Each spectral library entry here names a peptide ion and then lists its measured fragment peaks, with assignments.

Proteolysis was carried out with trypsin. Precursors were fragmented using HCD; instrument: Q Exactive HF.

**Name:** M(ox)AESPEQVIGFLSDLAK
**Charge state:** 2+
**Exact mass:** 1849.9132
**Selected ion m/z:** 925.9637
peak_mz|norm. int.|Annotation
101.071|15|immonium Q
102.055|12|immonium E
120.081|42|immonium F
127.087|22|
129.102|30|y1-18
130.086|10|y1-17
131.118|17|
136.076|25|
143.117|13|IG-28 internal
147.113|30|y1
155.081|27|b2-64
157.097|8|
169.097|10|
169.133|8|
171.113|8|IG internal
175.119|20|
183.149|9|
185.165|8|
191.085|50|a2
200.139|10|y2-18
201.123|9|y2-17
211.143|10|
215.138|8|
218.150|14|y2
219.079|100|b2
227.102|17|PE internal
227.175|9|
228.134|10|QV internal
242.150|25|
254.149|10|
256.092|8|
260.196|10|
268.165|11|
272.167|8|
284.124|22|b3-64
299.171|8|
331.232|15|y3
348.122|54|b3
355.161|27|PEQ internal
371.156|15|b4-64
382.208|9|
417.144|14|b4-18
435.154|20|b4
446.258|8|y4
454.231|16|PEQV internal
533.293|19|y5
541.262|8|
646.373|18|y6
708.890|8|y13^2+
709.385|11|y13^2+ isotope
793.436|9|y7
850.467|51|y8
963.557|38|y9
1062.626|19|y10
1063.614|9|
1173.641|9|y11-17
1190.666|8|y11
1191.665|9|y11 isotope
1209.663|8|
1210.683|9|
1338.720|9|
1416.773|50|y13
1418.755|11|
1503.799|17|y14
Confidence: 99%

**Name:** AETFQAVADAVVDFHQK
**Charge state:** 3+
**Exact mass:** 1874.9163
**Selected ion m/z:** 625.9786
peak_mz|norm. int.|Annotation
101.071|47|immonium Q
102.055|100|immonium E
110.071|38|immonium H
120.080|66|immonium F
129.102|70|y1-18
130.086|17|y1-17
136.075|72|
143.117|31|
147.112|29|y1
155.081|29|
166.060|18|
171.112|25|
173.091|94|a2
173.127|21|
175.118|19|
181.096|61|
183.148|75|
187.070|13|
187.143|16|
200.102|18|
201.086|82|b2
201.122|14|
211.143|30|
212.102|17|
213.086|13|
215.138|17|
220.107|15|
221.127|51|
231.113|14|
234.144|30|
237.133|68|
242.184|13|
248.159|13|
249.159|67|
258.107|15|ADA internal
258.143|14|y2-17
276.133|24|
284.123|19|b3-18
302.132|17|b3
339.201|18|
347.170|13|FQA internal
350.217|48|
377.180|15|TFQ internal
412.228|25|y3
488.282|37|
559.300|26|y4
577.344|39|
622.336|22|
622.837|29|
623.337|30|
637.365|29|
674.320|28|y5
690.428|22|
722.405|19|
765.422|62|
773.389|40|y6
835.490|13|
872.457|17|y7
878.505|17|
936.538|20|
975.558|80|
1058.523|19|y9
1129.558|27|y10
1244.660|13|
Confidence: 99%

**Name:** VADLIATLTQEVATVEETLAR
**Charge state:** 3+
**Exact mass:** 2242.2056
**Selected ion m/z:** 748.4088
peak_mz|norm. int.|Annotation
101.071|11|immonium Q
102.055|15|immonium E
136.075|6|
143.118|28|a2
171.112|40|b2
173.092|8|AT internal
173.128|22|TV-28 internal
175.119|34|y1
183.112|8|TV-18 internal
187.144|10|TL-28 internal
199.180|7|LI-28 internal
201.123|27|TV internal
212.103|7|TQ-18 internal
215.139|12|TL internal
227.175|8|LI internal
229.116|17|DL internal
230.113|24|TQ internal
246.155|22|y2
254.150|10|
258.108|17|QE internal
268.165|13|IAT-18 internal
286.139|94|b3
286.174|7|IAT internal
300.154|19|ADL internal
342.130|8|
342.201|10|DLI internal
343.198|7|LTQ internal
357.176|10|QEV internal
359.155|14|TQE internal
359.239|13|y3
369.214|7|
371.228|25|a4
399.222|41|b4
413.240|18|ADLI internal
460.287|27|y4
470.260|8|
472.238|6|LTQE internal
484.312|6|a5
512.307|21|b5
571.314|10|y5-18
573.284|7|
583.345|10|b6
589.329|37|y5
626.309|7|
644.323|12|
666.382|13|b7-18
684.394|10|b7
700.364|6|y6-18
718.371|100|y6
725.383|7|
743.390|6|
779.464|8|b8-18
797.476|8|b8
817.439|43|y7
918.487|69|y8
971.513|16|y9-18
989.523|87|y9
1070.579|8|y10-18
1088.593|26|y10
1155.622|9|b11
1199.622|8|y11-18
1217.637|17|y11
1345.696|8|y12
1446.743|6|y13
Confidence: 99%